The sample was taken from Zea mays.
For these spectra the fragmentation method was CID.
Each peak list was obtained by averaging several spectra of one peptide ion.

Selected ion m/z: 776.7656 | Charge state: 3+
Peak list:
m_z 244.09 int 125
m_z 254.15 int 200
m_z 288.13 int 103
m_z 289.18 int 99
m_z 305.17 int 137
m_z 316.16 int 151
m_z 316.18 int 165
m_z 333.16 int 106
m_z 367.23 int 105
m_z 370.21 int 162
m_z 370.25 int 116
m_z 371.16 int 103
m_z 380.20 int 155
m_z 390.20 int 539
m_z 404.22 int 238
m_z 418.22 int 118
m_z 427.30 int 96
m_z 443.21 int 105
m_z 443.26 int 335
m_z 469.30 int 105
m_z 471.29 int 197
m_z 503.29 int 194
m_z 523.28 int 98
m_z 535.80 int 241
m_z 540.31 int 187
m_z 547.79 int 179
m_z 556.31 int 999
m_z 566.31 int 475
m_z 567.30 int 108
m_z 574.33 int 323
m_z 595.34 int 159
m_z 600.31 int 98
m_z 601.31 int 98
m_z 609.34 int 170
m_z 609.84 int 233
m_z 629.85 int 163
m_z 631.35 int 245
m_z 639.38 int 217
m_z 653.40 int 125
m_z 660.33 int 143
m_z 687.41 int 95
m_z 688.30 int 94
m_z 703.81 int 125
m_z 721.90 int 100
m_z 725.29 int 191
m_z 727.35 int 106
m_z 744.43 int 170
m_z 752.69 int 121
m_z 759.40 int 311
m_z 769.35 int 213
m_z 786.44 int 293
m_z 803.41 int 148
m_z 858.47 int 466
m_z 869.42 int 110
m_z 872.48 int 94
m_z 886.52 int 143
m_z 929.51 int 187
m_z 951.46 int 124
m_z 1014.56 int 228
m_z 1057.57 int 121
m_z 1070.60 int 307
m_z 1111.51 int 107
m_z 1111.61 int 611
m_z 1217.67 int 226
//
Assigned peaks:
254.15  b3-NH3
316.16  int(PAF)
333.16  int(GQF)
370.25  b4
404.22  y4
443.26  b9^2+
471.29  b5
535.80  b11^2+
547.79  y12-NH3^2+
556.31  y12^2+
574.33  y6
600.31  int(PAFVGQ)
609.34  b12^2+
609.84  b12^2+ iso1
629.85  y13^2+
639.38  b7
687.41  y7
744.43  y8
786.44  b8
858.47  y9
929.51  y19^2+
1014.56  y11
1070.60  b11
1111.61  y12
1217.67  b12
Likeliest peptide: KAAVTPAFVGQFPGVNGLGISAAR, probability 0.99
Chemical formula: C106H170N30O29
Theoretical neutral mass: 2327.2750 Da
Order not shown by the fragments: K1-V4, P6-A7, G10-Q11, G14-V15, G19-I20, S21-R24